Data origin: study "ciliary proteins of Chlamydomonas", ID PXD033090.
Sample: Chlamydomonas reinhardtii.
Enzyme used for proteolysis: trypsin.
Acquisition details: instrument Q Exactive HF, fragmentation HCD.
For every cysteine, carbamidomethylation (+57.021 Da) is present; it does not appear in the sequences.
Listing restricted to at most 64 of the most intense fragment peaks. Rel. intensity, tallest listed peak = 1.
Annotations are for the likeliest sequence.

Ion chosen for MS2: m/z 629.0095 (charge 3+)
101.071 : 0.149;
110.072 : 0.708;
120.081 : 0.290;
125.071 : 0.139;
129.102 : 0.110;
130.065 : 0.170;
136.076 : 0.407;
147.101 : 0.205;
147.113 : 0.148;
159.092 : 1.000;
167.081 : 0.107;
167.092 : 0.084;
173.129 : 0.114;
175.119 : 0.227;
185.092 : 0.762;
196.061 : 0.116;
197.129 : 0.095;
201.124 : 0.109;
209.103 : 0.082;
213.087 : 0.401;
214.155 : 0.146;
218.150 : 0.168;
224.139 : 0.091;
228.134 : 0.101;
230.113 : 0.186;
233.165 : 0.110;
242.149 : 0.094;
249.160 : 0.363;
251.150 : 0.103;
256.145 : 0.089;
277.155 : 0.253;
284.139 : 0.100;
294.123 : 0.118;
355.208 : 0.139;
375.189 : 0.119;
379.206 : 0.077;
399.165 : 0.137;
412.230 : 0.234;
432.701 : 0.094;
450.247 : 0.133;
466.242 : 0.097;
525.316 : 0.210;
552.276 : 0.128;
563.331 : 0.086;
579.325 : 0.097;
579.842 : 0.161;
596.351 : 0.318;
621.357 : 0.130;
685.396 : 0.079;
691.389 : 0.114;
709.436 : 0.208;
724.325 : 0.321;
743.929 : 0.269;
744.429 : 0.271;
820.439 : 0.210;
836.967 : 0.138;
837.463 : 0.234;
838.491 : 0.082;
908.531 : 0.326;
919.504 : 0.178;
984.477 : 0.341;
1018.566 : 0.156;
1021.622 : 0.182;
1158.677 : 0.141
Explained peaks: 147.113 (y1 +K); 218.150 (y2 +A); 355.208 (y3 +H); 412.230 (y4 +G); 525.316 (y5 +L); 596.351 (y6 +A); 709.436 (y7 +L); 908.531 (y9 +AQ); 1021.622 (y10 +L); 1158.677 (y11 +H); 579.842 (y11^2); 743.929 (y14^2 +TQV); 836.967 (y15^2 +W); 213.087 (b2 +DP); 399.165 (b3 +W); 432.701 (b7^2); 129.102 (y1-H2O); 201.124 (y2-NH3); 579.325 (y6-NH3); 185.092 (a2); 209.103 (HA internal); 214.155 (QL-CO internal); 228.134 (QV internal); 230.113 (TQ internal); 242.149 (QL internal); 251.150 (HL internal); 256.145 (PW-CO internal); 284.139 (PW internal); 379.206 (ALGH internal); 450.247 (HLAQ internal); 466.242 (TQVH internal); 101.071 (imm(Q)); 110.072 (imm(H)); 159.092 (imm(W)); 744.429 (y14^2 13C); 837.463 (y15^2 13C)
Assignment: DPWTQVHLAQLALGHAK, high, 99%
Mods: none
Calculated mass: 1884.0006 Da
Matched intensity: 62%
Bonds covered: 12 of 16
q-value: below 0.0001
From protein: Uncharacterized protein (CHLRE_17g740261v5, A0A2K3CRP4)
Location: 217-233
Taxon: Chlamydomonas reinhardtii
Precursor neutral mass: 1884.007 Da
Stretches of unproven order: D1-P2, T4-V6, A9-Q10